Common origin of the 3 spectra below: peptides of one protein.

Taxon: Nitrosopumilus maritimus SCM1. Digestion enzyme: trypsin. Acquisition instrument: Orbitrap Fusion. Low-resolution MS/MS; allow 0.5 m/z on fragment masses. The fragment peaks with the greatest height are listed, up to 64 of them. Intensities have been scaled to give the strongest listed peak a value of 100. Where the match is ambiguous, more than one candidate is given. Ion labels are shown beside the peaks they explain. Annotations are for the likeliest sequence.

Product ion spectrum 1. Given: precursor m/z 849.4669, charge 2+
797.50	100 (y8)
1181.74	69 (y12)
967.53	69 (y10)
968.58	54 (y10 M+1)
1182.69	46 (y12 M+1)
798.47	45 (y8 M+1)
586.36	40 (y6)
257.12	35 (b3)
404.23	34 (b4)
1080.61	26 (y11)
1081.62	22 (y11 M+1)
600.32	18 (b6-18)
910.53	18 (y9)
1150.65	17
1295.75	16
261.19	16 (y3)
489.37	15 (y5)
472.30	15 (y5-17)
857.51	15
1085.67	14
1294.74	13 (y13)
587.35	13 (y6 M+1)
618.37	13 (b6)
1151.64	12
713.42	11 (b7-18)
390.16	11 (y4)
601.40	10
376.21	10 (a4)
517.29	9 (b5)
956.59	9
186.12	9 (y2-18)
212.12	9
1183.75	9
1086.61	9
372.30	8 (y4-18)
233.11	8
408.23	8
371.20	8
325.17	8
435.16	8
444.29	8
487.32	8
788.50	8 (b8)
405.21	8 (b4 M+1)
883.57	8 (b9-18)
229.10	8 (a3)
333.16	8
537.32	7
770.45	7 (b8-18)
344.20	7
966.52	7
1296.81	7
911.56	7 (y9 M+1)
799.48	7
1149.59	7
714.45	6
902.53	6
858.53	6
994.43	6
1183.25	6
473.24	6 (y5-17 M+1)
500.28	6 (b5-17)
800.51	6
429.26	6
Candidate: AGQFITLGLPNPVEGGK (firm)

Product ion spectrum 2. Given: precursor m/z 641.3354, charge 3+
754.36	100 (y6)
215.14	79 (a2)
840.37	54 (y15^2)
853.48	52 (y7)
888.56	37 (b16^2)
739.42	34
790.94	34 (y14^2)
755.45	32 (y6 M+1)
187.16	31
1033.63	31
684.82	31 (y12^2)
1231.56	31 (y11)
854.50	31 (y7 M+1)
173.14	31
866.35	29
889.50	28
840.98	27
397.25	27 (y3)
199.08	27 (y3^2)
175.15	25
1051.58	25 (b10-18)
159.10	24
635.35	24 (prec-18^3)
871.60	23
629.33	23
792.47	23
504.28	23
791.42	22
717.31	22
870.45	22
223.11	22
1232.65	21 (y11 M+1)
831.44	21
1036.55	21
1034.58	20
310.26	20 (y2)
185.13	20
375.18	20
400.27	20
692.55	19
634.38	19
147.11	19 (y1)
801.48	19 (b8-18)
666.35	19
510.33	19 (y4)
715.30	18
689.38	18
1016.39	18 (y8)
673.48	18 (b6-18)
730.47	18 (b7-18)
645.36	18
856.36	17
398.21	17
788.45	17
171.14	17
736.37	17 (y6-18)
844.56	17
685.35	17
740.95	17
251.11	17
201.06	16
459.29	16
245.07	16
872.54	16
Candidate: EIVVLHGASYVDELSYK (firm)

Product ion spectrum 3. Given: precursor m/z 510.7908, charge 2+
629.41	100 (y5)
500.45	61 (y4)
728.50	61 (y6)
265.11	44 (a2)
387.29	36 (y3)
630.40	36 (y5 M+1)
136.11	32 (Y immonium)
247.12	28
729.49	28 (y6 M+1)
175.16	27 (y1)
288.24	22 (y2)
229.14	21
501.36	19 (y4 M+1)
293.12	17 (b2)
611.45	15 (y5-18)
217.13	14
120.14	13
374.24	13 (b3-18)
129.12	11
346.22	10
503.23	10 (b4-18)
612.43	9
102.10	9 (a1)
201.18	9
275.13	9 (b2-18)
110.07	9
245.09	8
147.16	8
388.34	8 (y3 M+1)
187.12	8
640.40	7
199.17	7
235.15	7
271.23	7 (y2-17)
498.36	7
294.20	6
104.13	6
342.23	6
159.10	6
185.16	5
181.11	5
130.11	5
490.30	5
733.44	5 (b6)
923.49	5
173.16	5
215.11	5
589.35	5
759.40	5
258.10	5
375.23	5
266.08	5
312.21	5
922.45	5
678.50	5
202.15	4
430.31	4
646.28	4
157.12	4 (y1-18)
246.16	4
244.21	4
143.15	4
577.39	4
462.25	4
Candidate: EYVELVIR (firm)

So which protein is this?
ferredoxin--NADP(+) reductase (Nmar_0253, A9A321).

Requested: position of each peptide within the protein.
AGQFITLGLPNPVEGGK (36-52), EYVELVIR (68-75), EIVVLHGASYVDELSYK (151-167).

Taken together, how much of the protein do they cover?
42/281 residues (15%).